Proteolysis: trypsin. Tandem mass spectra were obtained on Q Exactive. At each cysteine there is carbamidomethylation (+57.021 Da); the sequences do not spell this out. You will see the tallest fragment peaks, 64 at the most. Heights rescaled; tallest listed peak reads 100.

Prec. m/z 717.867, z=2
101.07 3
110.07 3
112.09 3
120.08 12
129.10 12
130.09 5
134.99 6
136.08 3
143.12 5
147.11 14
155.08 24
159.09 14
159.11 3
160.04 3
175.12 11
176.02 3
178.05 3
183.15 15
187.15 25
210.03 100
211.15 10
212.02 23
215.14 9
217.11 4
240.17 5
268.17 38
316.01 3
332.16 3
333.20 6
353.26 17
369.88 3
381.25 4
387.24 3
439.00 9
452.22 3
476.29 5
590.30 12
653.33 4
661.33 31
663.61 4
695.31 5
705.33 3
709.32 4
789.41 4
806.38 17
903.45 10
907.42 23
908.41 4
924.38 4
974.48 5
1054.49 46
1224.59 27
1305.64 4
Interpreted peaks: [(147.11, "y1 +K"), (333.20, "y2 +W"), (590.30, "y4 +EQ"), (705.33, "y5 +D"), (806.38, "y6 +T"), (907.42, "y7 +T"), (1054.49, "y8 +F"), (1224.59, "y10 +GI"), (661.33, "y11++ +P"), (211.15, "b2 +LP"), (268.17, "b3 +G"), (381.25, "b4 +I"), (974.48, "b9"), (129.10, "y1-H2O"), (130.09, "y1-NH3"), (183.15, "a2"), (240.17, "a3"), (353.26, "a4"), (155.08, "internal PG"), (101.07, "Imm-Q"), (120.08, "Imm-F"), (159.09, "Imm-W")]
Peptide: LPGIFTTDEQWK
Confidence in the match: almost certain
Competing matches: none
Mods: none
Formula: C67H99N15O20
Theoretical neutral mass: 1433.7191 Da
Intensity explained: 56%
Bonds covered: 11 of 11
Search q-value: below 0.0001
Precursor neutral mass: 1433.719 Da
Order not fixed by the main ion series: none